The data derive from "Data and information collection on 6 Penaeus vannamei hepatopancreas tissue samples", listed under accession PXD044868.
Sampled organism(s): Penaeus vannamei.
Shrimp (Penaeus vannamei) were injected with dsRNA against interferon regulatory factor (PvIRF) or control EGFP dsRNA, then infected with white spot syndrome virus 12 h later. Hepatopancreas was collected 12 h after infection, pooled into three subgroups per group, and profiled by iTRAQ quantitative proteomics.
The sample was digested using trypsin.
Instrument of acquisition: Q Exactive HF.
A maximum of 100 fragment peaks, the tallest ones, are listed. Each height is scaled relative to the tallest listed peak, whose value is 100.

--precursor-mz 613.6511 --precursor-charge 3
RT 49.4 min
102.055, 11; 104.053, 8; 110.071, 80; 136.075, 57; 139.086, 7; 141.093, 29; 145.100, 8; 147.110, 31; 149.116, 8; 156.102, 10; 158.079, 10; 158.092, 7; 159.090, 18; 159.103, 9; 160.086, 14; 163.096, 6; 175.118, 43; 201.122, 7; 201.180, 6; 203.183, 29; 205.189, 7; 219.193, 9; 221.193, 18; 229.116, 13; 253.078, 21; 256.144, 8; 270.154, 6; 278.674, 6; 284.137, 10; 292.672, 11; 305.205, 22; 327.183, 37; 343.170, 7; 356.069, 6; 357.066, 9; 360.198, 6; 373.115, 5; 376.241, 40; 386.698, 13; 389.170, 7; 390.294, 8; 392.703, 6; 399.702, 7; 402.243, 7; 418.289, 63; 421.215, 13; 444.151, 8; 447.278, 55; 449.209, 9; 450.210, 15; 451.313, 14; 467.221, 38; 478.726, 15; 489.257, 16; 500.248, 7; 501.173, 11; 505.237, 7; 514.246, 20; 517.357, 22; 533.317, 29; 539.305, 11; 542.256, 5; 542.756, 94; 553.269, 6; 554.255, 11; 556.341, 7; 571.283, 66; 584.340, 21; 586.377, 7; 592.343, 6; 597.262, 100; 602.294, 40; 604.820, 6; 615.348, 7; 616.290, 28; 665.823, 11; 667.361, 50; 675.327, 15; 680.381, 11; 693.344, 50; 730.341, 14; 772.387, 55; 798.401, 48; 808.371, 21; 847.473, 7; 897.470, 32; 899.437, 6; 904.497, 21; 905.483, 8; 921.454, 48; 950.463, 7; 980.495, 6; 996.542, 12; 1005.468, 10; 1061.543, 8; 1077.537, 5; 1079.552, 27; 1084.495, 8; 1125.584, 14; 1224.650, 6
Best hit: [iTRAQ8plex]-IVSAGDGYPWWQR, probability 99%
PTMs: an iTRAQ 8-plex tag on the N-terminus
Chemical formula: C79[13C]7H123N22[15N]O22
Calculated mass: 1837.9418 Da
Precursor error: -5.6 ppm
Share of listed intensity explained: 19%
Bonds covered: 9 of 12
Precursor neutral mass: 1837.931 Da
Specificity: one end was not made by the enzyme
Stretches of unproven order: S3-G5, W11-Q12
Explained peaks: 418.289 (b1), 136.075 (imm Y), 772.387 (y5), 175.118 (y1), 517.357 (b2), 904.497 (b7), 159.090 (imm W), 489.257 (y3), 675.327 (y4), 386.698 (y5++), 554.255 (y8++), 390.294 (a1), 847.473 (b6), 158.092 (y1-NH3), 586.377 (b3-H2O)